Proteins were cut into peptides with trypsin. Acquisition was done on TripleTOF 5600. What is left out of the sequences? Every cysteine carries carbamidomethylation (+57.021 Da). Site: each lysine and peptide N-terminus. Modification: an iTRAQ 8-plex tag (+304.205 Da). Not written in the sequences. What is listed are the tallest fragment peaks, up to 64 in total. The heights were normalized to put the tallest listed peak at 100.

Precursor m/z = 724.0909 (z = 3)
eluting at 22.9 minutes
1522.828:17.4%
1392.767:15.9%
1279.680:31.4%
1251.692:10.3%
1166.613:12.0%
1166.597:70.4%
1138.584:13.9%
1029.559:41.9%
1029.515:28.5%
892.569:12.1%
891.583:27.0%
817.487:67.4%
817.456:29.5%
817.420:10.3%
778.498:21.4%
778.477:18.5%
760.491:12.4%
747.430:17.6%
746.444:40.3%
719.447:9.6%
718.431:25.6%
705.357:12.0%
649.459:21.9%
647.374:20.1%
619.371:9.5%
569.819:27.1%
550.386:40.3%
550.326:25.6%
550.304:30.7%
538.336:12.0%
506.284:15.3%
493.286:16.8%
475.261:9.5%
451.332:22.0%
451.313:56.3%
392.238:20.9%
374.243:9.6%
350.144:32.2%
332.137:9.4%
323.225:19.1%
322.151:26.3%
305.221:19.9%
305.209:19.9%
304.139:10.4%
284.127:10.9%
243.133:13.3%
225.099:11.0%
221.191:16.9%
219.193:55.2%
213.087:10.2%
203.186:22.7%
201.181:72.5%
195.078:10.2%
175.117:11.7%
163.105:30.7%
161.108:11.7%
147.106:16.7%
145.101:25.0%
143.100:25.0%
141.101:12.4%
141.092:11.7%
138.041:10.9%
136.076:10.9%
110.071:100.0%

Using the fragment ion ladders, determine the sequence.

The precursor appears at m/z 724.0909 with charge 3+; its neutral mass is 2169.251 Da.

y ladder from the C-terminus, baseline water + proton = 19.018:
y1 451.313: +432.295 = K(+304.21)
y2 550.386: +99.073 = V
y3 649.459: +99.073 = V
y4 778.498: +129.039 = E
y5 891.583: +113.085 = L/I
From the last y ion up to MH+: 1278.68 = an unassigned stretch

With a proton (1.007) as the starting point, the b ladder from the N-terminus reads:
b1 392.238: +391.231 = S with the terminal +304.21
b2 493.286: +101.048 = T
b3 550.304: +57.018 = G
b4 647.374: +97.070 = P
b5 746.444: +99.070 = V
b6 817.487: +71.043 = A
b8 1029.559: +212.072 = perhaps D + P (order unknown)
b9 1166.613: +137.054 = H
b10 1279.680: +113.067 = L/I
b11 1392.767: +113.087 = L/I

Sequence with mass gaps: STGPVA<212.072>HLLEVVK. Leu and Ile weigh the same, so both are written L.

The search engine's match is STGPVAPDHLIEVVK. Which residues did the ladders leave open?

PD accounts for the 212.072 gap (calc. 212.080).
The peptide's calculated mass is 2169.262 Da.

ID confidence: 99%
Fragment matches:
110.07	imm. H
284.13	int. APD
350.14	int. PDH
392.24	b1+
451.31	y1+
493.29	b2+
550.30	b3+
550.39	y2+
619.37	a4+
647.37	b4+
649.46	y3+
705.36	int. PDHLIE
718.43	precursor-NH3+++
746.44	b5+
760.49	y4-H2O+
778.50	y4+
817.49	b6+
891.58	y5+
1029.56	b8+
1166.61	b9+
1279.68	b10+
1392.77	b11+